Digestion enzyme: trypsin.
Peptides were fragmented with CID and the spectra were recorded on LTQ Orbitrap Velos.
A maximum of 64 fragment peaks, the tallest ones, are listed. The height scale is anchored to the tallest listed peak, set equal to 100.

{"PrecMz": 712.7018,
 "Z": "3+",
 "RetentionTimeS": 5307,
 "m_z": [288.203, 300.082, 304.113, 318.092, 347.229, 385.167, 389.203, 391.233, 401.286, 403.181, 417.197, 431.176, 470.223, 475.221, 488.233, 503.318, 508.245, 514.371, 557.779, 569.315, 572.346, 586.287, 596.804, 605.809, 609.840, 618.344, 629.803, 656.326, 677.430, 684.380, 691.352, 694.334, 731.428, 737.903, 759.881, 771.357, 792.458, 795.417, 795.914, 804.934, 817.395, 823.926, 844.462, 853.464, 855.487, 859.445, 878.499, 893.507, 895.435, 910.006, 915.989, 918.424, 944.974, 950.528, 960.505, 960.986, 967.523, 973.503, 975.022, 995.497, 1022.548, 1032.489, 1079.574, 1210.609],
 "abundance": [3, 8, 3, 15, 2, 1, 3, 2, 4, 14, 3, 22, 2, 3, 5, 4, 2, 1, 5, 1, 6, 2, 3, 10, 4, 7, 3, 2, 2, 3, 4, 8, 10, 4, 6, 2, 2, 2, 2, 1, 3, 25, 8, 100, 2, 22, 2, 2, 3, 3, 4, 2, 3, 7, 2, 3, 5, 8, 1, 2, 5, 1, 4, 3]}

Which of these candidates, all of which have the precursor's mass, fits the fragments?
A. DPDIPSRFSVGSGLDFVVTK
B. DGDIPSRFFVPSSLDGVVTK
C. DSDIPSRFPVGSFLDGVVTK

Answer C: DSDIPSRFPVGSFLDGVVTK. Match counts for b and y ions: 10 for A, 9 for B and 24 for C.

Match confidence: secure
Peaks accounted for: b3-H2O = 300.082; b3 = 318.092; y3 = 347.229; a4 = 403.181; b4 = 431.176; y5 = 503.318; b9++ = 508.245; b10++ = 557.779; b11++ = 586.287; y12++ = 609.840; y6 = 618.344; b12++ = 629.803; int PSRFPV = 684.380; b13-H2O++ = 694.334; y7 = 731.428; b14++ = 759.881; b7 = 771.357; y15++ = 804.934; b15++ = 817.395; y16-H2O++ = 844.462; y16++ = 853.464; y8 = 878.499; b17++ = 895.435; y17++ = 910.006; b8 = 918.424; b18++ = 944.974; y18++ = 967.523; b19++ = 995.497; y10 = 1022.548